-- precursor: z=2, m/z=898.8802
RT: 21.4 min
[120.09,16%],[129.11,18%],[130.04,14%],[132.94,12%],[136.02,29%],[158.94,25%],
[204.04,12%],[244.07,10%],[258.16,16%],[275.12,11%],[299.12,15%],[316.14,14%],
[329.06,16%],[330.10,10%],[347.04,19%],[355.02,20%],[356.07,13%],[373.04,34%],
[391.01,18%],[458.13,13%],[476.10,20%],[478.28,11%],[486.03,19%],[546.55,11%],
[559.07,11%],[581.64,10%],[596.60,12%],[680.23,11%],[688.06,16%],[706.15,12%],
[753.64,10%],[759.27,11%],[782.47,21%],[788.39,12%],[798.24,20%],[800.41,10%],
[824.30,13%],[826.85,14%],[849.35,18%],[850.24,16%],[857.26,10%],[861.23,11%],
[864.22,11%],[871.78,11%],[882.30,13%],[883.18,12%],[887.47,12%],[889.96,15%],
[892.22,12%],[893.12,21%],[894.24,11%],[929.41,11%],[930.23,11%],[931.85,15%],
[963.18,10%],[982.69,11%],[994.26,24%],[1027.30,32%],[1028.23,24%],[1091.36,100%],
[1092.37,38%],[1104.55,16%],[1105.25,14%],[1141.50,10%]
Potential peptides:
  ETC[Carbamidomethyl]WEPPPEYVDM[Oxidation]K: very likely
PTMs: carbamidomethylation on C3 and oxidation on M13; Elemental formula: C79H113N17O27S2; Calculated mass: 1795.7433 Da; Precursor mass error: +1.4 ppm; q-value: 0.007; Protein: LD24714p (Prp40, Q9VQK5); Neutral mass: 1795.746 Da
Assigned peaks: 136.02 [Y immonium], 158.94 [W immonium], 373.04 [b3-H2O], 391.01 [b3], 559.07 [b4-H2O], 688.06 [b5-H2O], 706.15 [b5], 800.41 [y6], 882.30 [b7-H2O], 889.96 [p-H2O 2+], 994.26 [y8], 1091.36 [y9], 1092.37 [y9 isotope]

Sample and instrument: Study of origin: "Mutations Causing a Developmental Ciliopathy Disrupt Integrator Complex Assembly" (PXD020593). Organisms in this study: Drosophila melanogaster and Homo sapiens. Nuclear extracts, anti-FLAG agarose immunoprecipitation, S-Trap digestion with trypsin; nanoLC-MS/MS on C18 PepMap column, Orbitrap Fusion, positive mode top-speed DDA with ion-trap CID MS/MS, label free. Experimental condition: strain: S2. Proteins were proteolysed with trypsin. Measured on Orbitrap Fusion. Fragments were measured at unit resolution, so match them within 0.5 m/z.